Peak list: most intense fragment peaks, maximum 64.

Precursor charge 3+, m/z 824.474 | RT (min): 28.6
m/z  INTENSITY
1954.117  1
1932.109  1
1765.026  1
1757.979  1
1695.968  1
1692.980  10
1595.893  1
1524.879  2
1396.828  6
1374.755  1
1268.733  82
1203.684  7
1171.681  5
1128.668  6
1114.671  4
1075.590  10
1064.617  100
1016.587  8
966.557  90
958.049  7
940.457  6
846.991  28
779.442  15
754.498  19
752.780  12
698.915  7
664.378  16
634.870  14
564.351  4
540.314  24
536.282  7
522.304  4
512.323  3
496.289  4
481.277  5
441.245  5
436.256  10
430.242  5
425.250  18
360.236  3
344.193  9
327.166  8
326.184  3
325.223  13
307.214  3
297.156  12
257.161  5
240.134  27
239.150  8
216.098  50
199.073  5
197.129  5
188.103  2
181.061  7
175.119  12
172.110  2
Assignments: 172.110 is y3-NH3++, 175.119 is y1, 188.103 is a2, 197.129 is internal PV, 199.073 is b2-NH3, 216.098 is b2, 240.134 is internal PAA, 257.161 is internal QK, 297.156 is internal PAQ, 325.223 is internal KPV, 326.184 is b3-H2O, 327.166 is b3-NH3, 344.193 is b3, 360.236 is y3, 425.250 is internal PAQK, 430.242 is b9-NH3++, 436.256 is internal PVPAA, 441.245 is b4, 512.323 is a5, 522.304 is b5-H2O, 536.282 is internal PAAPAQ, 540.314 is b5, 634.870 is y13++, 698.915 is y14++, 752.780 is y23+++, 754.498 is y7, 779.442 is b8, 846.991 is y17++, 958.049 is y20-NH3++, 966.557 is y20++, 1064.617 is y22++, 1075.590 is b11, 1128.668 is y23++, 1171.681 is y12, 1203.684 is b12, 1268.733 is y13, 1396.828 is y14, 1524.879 is y15, 1692.980 is y17, 1932.109 is y20
Peptide candidates:
1) SQKPVPAAPAQKPGTSTAPVVVGKR (confident, 99%)
Modified residues: none
Monoisotopic mass: 2470.4020 Da
Bond coverage: 12 of 24
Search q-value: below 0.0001
Source protein: Kinesin-like protein KIFC1 (Kifc1, Q9QWT9)
Position in protein: 107-131
Species: Mus musculus
Stretches of unproven order: S1-Q2, P6-A8, P9-A10, G14-A18, P19-V22, G23-K24

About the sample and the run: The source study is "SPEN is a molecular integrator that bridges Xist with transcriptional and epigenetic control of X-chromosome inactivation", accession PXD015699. The biological source of the sample is Mus musculus. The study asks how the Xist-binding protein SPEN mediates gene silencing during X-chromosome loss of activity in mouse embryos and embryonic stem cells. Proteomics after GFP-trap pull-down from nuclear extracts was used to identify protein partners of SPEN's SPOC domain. The sample: material: nuclear extract; extract: GFP-trap immunoprecipitate. The peptides come from proteins digested with trypsin. Spectra were acquired by HCD fragmentation; the instrument was Q Exactive HF-X.